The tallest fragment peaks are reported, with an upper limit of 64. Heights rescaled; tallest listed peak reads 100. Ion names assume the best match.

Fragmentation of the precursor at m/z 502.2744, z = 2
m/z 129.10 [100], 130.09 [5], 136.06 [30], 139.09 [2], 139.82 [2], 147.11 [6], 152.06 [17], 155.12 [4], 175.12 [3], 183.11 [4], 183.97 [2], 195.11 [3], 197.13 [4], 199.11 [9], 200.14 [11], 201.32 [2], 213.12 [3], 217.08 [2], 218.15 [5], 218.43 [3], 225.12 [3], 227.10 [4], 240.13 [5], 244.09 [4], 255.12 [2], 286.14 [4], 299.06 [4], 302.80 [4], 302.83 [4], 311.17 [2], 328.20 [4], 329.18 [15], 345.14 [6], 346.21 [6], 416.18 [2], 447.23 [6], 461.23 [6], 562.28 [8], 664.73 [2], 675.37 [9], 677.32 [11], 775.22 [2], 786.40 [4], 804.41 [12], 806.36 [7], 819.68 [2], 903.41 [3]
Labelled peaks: y_1 +K (147.11), y_2 +A (218.15), y_3 +Q (346.21), y_4 +D (461.23), y_5 +T (562.28), y_6 +L (675.37), y_7 +E (804.41), b_2 +AK (200.14), b_3 +E (329.18), b_7 (786.40), y_1-H2O (129.10), y_1-NH3 (130.09), y_3-H2O (328.20), b_2-NH3 (183.11), b_3-H2O (311.17), b_4-NH3^2 (213.12), internal TDQ (345.14), internal TDQA (416.18)
ID: AKELTDQAK (very high, 99%)
Modifications: none
Chemical formula: C42H74N12O16
Calculated mass: 1002.5346 Da
Error: -0.3 ppm
Explained intensity: 58%
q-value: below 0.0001
Organism: Proteus mirabilis
Measured neutral mass: 1002.534 Da

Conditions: Organisms in this study: Candida albicans and Proteus mirabilis HI4320. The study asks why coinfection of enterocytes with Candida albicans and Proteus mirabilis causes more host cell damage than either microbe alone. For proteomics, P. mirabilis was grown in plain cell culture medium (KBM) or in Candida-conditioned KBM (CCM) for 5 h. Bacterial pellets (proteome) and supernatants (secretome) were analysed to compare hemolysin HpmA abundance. Sample details: strain: HI4320; medium: KBM cell culture medium; treatment: none (unconditioned medium); time: 5 h. Protease for the digest: trypsin. The peptides were measured on Q Exactive HF.